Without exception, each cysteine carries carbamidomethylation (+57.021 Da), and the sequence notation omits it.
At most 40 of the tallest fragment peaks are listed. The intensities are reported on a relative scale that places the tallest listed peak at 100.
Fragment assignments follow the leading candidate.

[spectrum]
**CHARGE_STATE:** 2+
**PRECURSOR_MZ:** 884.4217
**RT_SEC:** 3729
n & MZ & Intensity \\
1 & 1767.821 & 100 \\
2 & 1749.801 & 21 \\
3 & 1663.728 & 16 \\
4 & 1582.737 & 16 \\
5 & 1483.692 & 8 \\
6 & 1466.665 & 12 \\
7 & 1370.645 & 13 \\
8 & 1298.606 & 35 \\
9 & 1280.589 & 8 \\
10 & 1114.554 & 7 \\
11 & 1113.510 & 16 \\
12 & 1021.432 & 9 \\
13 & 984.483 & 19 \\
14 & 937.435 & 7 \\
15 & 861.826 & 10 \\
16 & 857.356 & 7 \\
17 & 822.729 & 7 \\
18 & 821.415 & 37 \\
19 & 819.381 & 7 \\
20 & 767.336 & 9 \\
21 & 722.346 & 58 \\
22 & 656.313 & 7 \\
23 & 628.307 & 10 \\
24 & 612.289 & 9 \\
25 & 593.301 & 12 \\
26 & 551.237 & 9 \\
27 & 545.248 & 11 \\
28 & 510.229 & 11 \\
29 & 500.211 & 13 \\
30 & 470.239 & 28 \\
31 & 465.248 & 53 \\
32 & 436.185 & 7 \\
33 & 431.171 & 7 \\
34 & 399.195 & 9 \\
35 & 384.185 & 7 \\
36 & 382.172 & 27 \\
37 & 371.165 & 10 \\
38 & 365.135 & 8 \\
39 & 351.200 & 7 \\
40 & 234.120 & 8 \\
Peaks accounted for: y3 +FGK 351.200 | y4 +N 465.248 | y5 +Q 593.301 | y6 +E 722.346 | y7 +V 821.415 | y8 +Y 984.483 | y9 +E 1113.510 | y11 +GQ 1298.606 | y13 +NA 1483.692 | y14 +V 1582.737 | b4 399.195 | b5 +A 470.239 | y10-H2O++ 612.289 | y11-H2O 1280.589 | y13-NH3 1466.665 | b4-NH3 382.172 | b6-NH3 510.229 | b8-NH3 767.336 | precursor 1767.821 | int(NAGQ) 371.165
Interpretation: NAVNAGQEYVEQNFGK, probability 0.99
Modifications: none | Molecular formula: C76H114N22O27 | Precursor mass error: +3.7 ppm | Matched intensity: 72% | Bonds covered: 11 of 15 | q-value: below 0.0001 | Protein match: Protein transport protein yif1 (hrf1, P87148) | Neutral mass: 1766.829 Da

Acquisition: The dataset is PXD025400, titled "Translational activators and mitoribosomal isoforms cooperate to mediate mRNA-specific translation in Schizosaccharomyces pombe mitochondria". Taxonomy: Schizosaccharomyces pombe 927. Anti-cMyc immunoprecipitation from mitochondria (Mg2+), short SDS-PAGE migration, Coomassie staining, in-gel trypsin digestion; nanoElute C18 Aurora column 100 min gradient, timsTOF Pro PASEF DDA, m/z 100-1700. Recorded for this sample: material: mitochondria; extract: anti-cMyc immunoprecipitate. The protease used was trypsin. Which instrument? timsTOF Pro.